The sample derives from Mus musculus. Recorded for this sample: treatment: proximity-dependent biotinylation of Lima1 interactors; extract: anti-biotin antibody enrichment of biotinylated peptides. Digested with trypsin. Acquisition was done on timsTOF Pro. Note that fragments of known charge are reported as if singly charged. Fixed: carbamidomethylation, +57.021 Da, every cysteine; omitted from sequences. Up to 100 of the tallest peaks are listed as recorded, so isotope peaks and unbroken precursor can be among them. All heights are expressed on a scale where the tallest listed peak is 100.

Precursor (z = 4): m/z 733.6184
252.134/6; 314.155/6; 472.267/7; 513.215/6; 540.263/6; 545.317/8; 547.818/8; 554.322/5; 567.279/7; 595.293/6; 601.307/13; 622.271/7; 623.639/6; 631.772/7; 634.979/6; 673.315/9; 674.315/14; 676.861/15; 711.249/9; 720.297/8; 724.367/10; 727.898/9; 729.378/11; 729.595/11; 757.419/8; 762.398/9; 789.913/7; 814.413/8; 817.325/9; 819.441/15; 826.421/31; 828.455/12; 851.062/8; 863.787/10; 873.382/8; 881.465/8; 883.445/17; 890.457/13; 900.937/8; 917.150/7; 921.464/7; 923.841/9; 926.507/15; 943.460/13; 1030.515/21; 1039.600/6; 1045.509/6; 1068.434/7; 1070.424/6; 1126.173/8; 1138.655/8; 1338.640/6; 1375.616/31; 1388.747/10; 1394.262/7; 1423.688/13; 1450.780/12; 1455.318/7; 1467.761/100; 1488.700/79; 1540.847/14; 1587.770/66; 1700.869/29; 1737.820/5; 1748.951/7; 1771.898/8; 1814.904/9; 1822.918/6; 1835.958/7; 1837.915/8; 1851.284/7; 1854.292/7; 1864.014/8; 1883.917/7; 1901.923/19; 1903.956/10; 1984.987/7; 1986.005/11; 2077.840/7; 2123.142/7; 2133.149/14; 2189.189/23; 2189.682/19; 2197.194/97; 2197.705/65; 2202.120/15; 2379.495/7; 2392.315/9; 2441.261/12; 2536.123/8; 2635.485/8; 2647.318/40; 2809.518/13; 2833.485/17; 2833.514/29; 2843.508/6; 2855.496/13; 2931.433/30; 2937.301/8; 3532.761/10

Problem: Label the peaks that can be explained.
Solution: 601.307 (y5); 631.772 (b10++); 729.378 (y6); 817.325 (b6); 819.441 (y8-CH4SO); 826.421 (y7); 883.445 (y8); 1030.515 (y9); 1068.434 (b8); 1375.616 (b11); 1488.700 (b12); 1587.770 (b13); 1700.869 (b14); 1748.951 (y16-H2O); 1814.904 (b15); 1864.014 (y17); 1883.917 (b16-H2O); 1901.923 (b16); 1984.987 (b17-CH4SO); 1986.005 (b17-CH4SO isotope); 2647.318 (y23); 2931.433 (p)

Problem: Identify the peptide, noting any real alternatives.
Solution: M[+15.9949]HEQQFNHPPLLVLNSFGPQGM[+15.9949]HIK [0.99]